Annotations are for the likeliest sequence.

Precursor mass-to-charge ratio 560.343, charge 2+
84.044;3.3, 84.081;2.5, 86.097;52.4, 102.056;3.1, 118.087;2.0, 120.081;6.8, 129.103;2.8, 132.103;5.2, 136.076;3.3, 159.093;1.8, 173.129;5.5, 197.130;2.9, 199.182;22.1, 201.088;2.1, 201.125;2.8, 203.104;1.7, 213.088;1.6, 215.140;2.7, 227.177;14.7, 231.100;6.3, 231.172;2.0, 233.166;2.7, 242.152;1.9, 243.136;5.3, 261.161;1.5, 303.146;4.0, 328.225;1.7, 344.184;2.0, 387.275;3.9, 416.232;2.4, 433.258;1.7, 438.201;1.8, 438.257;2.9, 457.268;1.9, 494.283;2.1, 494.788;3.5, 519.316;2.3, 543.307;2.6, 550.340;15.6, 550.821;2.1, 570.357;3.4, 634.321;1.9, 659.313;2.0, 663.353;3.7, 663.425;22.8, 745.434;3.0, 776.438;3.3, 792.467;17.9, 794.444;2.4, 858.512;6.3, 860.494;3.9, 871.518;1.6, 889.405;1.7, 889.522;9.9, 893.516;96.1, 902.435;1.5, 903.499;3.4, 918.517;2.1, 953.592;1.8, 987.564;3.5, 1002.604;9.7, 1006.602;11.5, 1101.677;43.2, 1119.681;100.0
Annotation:
- 118.087: y1+ +V
- 231.172: y2+ +I
- 387.275: y3+ +R
- 550.340: y4+ +Y
- 663.425: y5+ +I
- 792.467: y6+ +E
- 893.516: y7+ +T
- 1006.602: y8+ +L
- 227.177: b2+ +IL
- 328.225: b3+ +T
- 457.268: b4+ +E
- 570.357: b5+ +I
- 889.522: b7+ +YR
- 1002.604: b8+ +I
- 438.257: y7-H2O++
- 871.518: b7-H2O+
- 199.182: a2+
- 1119.681: parent+
- 197.130: LT-H2O internal
- 203.104: TE-CO internal
- 213.088: TE-H2O internal
- 215.140: LT internal
- 231.100: TE internal
- 243.136: EI internal
- 344.184: LTE internal
- 433.258: IYR internal
- 84.044: imm E-H2O
- 86.097: imm L/I
- 102.056: imm E
- 136.076: imm Y
Best hit: ILTEIYRIV
ID confidence: 99%
Modified residues: none; Theoretical neutral mass: 1118.6699 Da; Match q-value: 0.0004; Neutral mass: 1118.671 Da; Residues the ladder does not order: none

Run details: The sample was prepared from Homo sapiens. Was there a digestion step? No, the peptides were measured without protease treatment. The experiment used Orbitrap Fusion as its mass spectrometer.